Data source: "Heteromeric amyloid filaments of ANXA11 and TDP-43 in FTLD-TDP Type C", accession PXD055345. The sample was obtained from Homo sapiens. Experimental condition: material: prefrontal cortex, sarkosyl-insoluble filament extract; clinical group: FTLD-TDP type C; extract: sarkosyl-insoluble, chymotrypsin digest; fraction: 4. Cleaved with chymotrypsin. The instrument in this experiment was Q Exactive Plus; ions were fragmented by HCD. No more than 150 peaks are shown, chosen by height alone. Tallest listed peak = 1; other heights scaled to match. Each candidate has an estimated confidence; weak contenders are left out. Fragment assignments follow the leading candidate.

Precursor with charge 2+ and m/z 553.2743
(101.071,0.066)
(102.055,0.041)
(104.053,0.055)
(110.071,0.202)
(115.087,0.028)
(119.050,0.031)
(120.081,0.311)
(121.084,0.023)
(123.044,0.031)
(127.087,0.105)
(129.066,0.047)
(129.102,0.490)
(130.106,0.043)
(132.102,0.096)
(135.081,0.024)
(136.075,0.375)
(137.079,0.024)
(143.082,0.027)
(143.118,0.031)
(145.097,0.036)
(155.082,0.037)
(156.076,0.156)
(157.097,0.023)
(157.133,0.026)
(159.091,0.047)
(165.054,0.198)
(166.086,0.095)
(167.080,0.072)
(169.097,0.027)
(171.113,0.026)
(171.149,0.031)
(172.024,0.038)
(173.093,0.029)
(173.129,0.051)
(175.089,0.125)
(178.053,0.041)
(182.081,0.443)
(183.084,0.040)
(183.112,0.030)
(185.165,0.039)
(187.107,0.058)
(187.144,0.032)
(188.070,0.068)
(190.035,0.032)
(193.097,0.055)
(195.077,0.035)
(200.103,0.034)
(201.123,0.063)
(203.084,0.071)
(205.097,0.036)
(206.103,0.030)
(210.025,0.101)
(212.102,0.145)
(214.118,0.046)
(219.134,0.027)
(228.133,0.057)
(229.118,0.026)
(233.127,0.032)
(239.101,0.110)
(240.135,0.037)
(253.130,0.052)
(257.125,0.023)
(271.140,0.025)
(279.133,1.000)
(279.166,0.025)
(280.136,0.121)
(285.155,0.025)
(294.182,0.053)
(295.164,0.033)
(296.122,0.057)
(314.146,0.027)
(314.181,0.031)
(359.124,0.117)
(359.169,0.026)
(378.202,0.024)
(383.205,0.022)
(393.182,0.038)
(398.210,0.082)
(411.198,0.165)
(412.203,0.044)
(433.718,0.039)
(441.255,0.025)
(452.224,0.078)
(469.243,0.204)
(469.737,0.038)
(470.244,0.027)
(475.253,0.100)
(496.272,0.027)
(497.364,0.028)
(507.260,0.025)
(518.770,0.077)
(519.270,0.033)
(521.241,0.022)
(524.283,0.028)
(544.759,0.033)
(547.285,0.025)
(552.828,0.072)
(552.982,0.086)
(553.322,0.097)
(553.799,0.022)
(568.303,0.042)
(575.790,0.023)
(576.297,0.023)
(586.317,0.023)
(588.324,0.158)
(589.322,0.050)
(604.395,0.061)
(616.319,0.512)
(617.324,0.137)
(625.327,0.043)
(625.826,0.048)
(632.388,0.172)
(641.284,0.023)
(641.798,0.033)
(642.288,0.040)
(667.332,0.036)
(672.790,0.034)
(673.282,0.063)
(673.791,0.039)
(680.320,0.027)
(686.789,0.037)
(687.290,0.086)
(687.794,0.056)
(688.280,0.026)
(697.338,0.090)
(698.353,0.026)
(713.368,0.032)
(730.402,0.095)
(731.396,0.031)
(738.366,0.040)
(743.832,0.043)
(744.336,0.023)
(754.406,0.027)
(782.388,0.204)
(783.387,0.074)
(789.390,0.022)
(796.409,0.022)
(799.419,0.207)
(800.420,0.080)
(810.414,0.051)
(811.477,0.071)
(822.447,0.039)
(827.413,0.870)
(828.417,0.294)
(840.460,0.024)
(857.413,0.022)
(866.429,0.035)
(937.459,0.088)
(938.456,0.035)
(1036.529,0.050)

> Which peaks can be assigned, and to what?
101.071 Q immonium; 120.081 F immonium; 121.084 F immonium+i; 136.075 Y immonium; 137.079 Y immonium+i; 182.081 y1; 183.084 y1+i; 214.118 a2; 279.133 y2; 280.136 y2+i; 359.169 internal FPN; 393.182 y3; 398.210 b3; 441.255 a4; 452.224 b4-NH3; 469.243 b4; 470.244 b4+i; 544.759 prec-NH3(2+); 588.324 a5; 589.322 a5+i; 616.319 b5; 617.324 b5+i; 713.368 b6; 799.419 a7; 800.420 a7+i; 827.413 b7; 828.417 b7+i

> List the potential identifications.
[+42.0106]-AQRAFPNPY, probability 99%